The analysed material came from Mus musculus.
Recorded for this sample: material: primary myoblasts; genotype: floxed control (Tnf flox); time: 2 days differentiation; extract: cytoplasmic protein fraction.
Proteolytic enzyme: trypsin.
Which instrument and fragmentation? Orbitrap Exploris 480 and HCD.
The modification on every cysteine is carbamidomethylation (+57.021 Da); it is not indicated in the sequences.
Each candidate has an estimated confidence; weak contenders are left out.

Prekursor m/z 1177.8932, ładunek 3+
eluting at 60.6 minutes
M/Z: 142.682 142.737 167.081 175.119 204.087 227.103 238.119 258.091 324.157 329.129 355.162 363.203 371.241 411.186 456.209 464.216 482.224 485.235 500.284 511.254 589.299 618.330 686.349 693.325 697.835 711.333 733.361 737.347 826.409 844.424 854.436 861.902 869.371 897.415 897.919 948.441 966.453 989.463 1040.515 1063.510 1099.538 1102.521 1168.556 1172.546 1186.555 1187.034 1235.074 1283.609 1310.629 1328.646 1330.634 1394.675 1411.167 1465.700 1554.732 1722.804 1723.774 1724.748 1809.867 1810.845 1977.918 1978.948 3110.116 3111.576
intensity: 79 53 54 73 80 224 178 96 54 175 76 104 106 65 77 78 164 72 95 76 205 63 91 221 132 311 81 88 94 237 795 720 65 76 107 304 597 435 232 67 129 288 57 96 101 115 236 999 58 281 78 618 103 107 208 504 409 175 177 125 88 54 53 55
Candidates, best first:
- GATPEPSAPSAPPPAPEPSAPCAPEQWPAGEEPVR (near certain)
PTMs: only the fixed ones | Monoisotopic mass: 3530.6412 Da | Intensity explained: 79% | Backbone bonds with an ion: 17 of 34 | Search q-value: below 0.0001 | Protein: E3 ubiquitin-protein ligase TRIM47 (Trim47, Q8C0E3) | Location: 98-132 | Measured neutral mass: 3530.658 Da | Residues whose order the peaks leave open: G1-E5, P6-A8, P9-A11, P14-A15, P16-E17, P18-S19, P21-C22, P24-Q26, P28-A29, G30-E31, P33-V34
Fragment matches:
ion	m/z
y1	175.12
int. PE	227.10
int. PC	258.09
int. PEP	324.16
int. APC	329.13
int. PEQ	355.16
int. APPP	363.20
y3	371.24
int. PEPS	411.19
b5	456.21
int. PEPSA	482.22
y4	500.28
int. PSAPSA	511.25
int. PPPAPE	589.30
y6	686.35
b8-H2O	693.33
y12++	697.84
b8	711.33
y13++	733.36
y8	854.44
y15++	861.90
y16++	897.42
y16++ iso1	897.92
b11-H2O	948.44
b11	966.45
y18++	989.46
y9	1040.52
b12	1063.51
y20++	1102.52
y22++	1186.56
y23++	1235.07
y24++	1283.61
b15-H2O	1310.63
b15	1328.65
y12	1394.68
y27++	1411.17
y13	1465.70
b17	1554.73
y15	1722.80
b20	1809.87
y18	1977.92